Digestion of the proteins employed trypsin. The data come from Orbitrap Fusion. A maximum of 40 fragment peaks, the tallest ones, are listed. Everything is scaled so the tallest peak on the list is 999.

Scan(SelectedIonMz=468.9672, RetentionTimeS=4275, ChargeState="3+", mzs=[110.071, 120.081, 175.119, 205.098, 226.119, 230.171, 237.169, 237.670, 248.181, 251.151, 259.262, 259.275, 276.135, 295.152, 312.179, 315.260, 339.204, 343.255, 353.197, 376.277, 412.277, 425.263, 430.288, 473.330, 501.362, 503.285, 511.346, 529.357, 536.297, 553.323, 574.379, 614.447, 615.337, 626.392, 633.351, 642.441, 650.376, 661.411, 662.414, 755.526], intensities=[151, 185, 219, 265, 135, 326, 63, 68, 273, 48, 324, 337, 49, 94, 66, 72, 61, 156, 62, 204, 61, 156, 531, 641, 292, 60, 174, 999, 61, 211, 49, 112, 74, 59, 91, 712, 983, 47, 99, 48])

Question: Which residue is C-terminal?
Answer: The residue is arginine (R).

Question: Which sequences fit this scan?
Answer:
* (tmt)-ISVLIPQLHR | 99%

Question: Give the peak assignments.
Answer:
b(3)+ 529.357
y(5)+ 650.376
b(4)+ 642.441
b(2)+ 430.288
whole tag 230.171
a(3)+ 501.362
y(1)+ 175.119
y(4)+ 553.323
b(3)-H2O+ 511.346
b(1)+ 343.255
y(3)+ 425.263
imm(H) 110.071
internal-PQ 226.119
a(4)+ 614.447
y(2)-NH3+ 295.152
y(5)-NH3+ 633.351
a(1)+ 315.260
y(2)+ 312.179
y(4)-NH3+ 536.297
internal-IPQ 339.204
b(2)-H2O+ 412.277
b(5)+ 755.526
internal-LH 251.151

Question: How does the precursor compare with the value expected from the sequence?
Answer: The m/z calculates to 468.9678, so the error is -1.3 ppm.

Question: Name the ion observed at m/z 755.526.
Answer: m/z 755.526: b(5)+, the first 5 residues (ISVLI), charge 1+.

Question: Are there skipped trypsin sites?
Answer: No site was missed.